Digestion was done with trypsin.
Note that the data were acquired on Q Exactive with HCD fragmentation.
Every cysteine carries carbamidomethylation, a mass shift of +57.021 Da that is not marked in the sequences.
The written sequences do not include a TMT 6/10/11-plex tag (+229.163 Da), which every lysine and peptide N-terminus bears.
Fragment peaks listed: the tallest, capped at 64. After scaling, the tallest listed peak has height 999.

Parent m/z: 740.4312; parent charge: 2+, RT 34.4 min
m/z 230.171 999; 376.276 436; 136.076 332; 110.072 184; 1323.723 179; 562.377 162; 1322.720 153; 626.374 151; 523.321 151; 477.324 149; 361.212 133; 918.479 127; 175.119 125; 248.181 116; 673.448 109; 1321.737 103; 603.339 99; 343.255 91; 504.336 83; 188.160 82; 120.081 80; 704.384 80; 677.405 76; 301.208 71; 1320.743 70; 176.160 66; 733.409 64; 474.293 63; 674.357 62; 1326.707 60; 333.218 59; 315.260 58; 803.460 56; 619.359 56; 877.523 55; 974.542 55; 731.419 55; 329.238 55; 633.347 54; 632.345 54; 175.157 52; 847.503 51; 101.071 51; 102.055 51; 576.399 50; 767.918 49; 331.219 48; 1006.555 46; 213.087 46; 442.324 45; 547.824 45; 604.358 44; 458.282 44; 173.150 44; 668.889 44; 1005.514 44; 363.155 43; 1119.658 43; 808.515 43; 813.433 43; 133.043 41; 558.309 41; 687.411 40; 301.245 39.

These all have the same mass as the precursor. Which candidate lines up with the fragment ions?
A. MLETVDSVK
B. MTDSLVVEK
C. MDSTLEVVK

A, namely MLETVDSVK. Matched b and y ions: 13 for A, 3 for B and 4 for C.

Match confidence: confident
Marked peaks: immonium E (102.055) | intact tag (230.171) | a1 (333.218) | b1 (361.212) | y1 (376.276) | b2 (474.293) | y3 (562.377) | b3 (603.339) | y4 (677.405) | b4 (704.384) | prec-H2O 2+ (731.419) | b5 (803.460) | y6 (877.523) | b6 (918.479) | b7 (1005.514) | y7 (1006.555) | y8 (1119.658)